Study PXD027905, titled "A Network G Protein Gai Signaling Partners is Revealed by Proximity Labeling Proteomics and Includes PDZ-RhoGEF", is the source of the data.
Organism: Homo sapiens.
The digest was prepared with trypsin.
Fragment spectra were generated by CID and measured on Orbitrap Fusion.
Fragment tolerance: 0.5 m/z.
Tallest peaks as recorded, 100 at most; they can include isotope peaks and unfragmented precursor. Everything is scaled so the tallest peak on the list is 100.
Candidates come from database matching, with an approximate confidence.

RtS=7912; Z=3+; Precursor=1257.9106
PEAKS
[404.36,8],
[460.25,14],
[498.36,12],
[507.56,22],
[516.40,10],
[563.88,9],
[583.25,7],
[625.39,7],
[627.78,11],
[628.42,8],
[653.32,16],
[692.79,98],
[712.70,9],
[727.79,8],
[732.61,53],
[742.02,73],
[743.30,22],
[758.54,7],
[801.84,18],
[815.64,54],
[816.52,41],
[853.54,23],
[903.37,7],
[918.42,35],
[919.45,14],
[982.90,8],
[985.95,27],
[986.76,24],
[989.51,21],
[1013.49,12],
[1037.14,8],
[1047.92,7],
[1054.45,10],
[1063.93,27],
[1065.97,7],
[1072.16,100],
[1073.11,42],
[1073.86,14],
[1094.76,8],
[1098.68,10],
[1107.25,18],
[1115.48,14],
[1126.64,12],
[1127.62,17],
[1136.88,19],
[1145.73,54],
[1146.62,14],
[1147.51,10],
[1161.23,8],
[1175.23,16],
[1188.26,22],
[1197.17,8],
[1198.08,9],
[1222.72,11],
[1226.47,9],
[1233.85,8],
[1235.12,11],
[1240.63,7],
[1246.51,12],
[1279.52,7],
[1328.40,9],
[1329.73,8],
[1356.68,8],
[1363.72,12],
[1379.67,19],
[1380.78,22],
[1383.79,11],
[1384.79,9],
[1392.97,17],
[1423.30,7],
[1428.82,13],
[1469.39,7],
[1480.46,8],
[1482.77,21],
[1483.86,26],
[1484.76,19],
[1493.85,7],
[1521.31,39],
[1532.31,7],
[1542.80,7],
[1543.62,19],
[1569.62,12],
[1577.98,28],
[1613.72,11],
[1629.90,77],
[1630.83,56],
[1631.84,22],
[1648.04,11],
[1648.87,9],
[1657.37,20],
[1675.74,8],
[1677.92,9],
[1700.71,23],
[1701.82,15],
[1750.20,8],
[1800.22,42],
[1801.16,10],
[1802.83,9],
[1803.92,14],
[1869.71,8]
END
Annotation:
y4+	460.25
y7+	732.61
y8+	918.42
y9+	989.51
y12+	1379.67
y13+	1542.80
y15+	1700.71
y19++	1072.16
y20++	1145.73
b3+	516.40
b4+	653.32
b6+	853.54
b7+	1013.49
b7++	507.56
b8+	1126.64
b8++	563.88
b9++	627.78
b10+	1383.79
b10++	692.79
b11+	1482.77
b11++	742.02
b12+	1629.90
b12++	815.64
b15++	985.95
b18++	1115.48
b19++	1197.17
b25++	1577.98
b29++	1750.20
b19-H2O++	1188.26
a4+	625.39
a8+	1098.68
y8+ isotope	919.45
b10+ isotope	1384.79
b12+ isotope	1630.83
y15+ isotope	1701.82
Putative IDs:
1. (tmt)-GTQHSLC(cam)IQEVFPEDTGTYTC(cam)EAWNSAGEVR: 0.99
Error: -1.2 ppm
Cleavages seen: 19 of 30
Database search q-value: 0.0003
Protein: Myosin light chain kinase, smooth muscle (MYLK, Q15746)
Observed mass: 3770.710 Da
Residues whose order the peaks leave open: G1-Q3, S5-L6, P13-D15, G17-T18, T20-E22, S26-A27, G28-E29, V30-R31